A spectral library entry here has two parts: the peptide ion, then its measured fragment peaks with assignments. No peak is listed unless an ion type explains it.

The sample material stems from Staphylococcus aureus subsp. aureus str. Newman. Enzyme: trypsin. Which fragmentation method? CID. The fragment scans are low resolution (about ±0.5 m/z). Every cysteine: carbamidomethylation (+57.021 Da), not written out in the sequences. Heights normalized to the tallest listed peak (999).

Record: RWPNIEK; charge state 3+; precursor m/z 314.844
147.1	180	y1+
195.2	102	y3++
258.2	271	y2-H2O+
276.2	734	y2+
277.7	882	b4++
309.0	179	prec-H2O+++
334.1	205	b5++
343.1	999	b2+
389.2	627	y3+
398.8	520	b6++
503.3	183	y4+
554.3	297	b4+
Reliability: 95%

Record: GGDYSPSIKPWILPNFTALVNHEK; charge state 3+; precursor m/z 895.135
480.3	93	b5+
527.3	82	y4+
626.5	243	y5+
627.5	111	y5+ iso1
635.6	999	y11++
692.1	270	y12++
708.2	97	b13++
735.7	150	y19+++
739.5	155	y6+
810.5	163	y7+
819.2	132	y21+++
911.6	233	y8+
912.7	69	y8+ iso1
954.0	88	y16++
1058.6	124	y9+
1059.7	87	y9+ iso1
1103.0	981	y19++
1146.0	81	y20++
1172.7	87	y10+
1173.7	68	y10+ iso1
1204.9	60	b22++
1269.7	748	y11+
1270.7	511	y11+ iso1
1301.7	182	b12+
1302.8	87	b12+ iso1
1382.9	66	y12+
1414.8	480	b13+
1415.9	316	b13+ iso1
Reliability: 99%

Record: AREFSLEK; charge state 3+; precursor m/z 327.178
120.1	48	Imm-F
195.2	116	y3++
228.2	22	b2+
238.6	513	y4++
252.6	41	b4++
258.2	67	y2-H2O+
276.2	116	y2+
287.1	87	b5-H2O++
296.1	325	b5++
312.2	47	y5++
321.2	999	prec-H2O+++
352.7	48	b6++
357.2	48	b3+
389.2	345	y3+
390.3	12	y3+ iso1
417.3	33	b7++
476.3	203	y4+
477.3	12	y4+ iso1
504.3	91	b4+
505.3	11	b4+ iso1
591.3	70	b5+
Reliability: 99%

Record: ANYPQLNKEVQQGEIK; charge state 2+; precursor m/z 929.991
557.3	77	b5-NH3+
670.5	53	b6-NH3+
684.4	36	y6-H2O+
685.5	76	y6-NH3+
702.4	58	y6+
756.1	999	y13++
801.5	113	b7+ or y7+
837.7	335	y14++
912.6	157	b8-NH3+ or y8-H2O+
921.2	196	prec-H2O++
1058.6	127	y9+
1059.6	90	y9+ iso1
1139.6	40	b10-H2O+
1157.7	92	b10+
1158.7	81	b10+ iso1
1172.7	141	y10+
1173.7	96	y10+ iso1
1285.7	184	y11+ or b11+
1510.9	99	y13+
1512.0	75	y13+ iso1
1599.8	105	b14+
1600.9	52	b14+ iso1
Reliability: 99%

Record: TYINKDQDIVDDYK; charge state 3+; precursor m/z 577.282
237.1	150	a2+
265.1	87	b2+
310.1	65	y2+
540.2	25	y4+
546.3	68	b9++
639.4	121	y5+
640.3	23	y5+ iso1
677.1	146	y11++
711.0	43	b12++
733.6	999	y12++
752.4	20	y6+
815.0	41	y13++
867.5	22	y7+
Reliability: 99%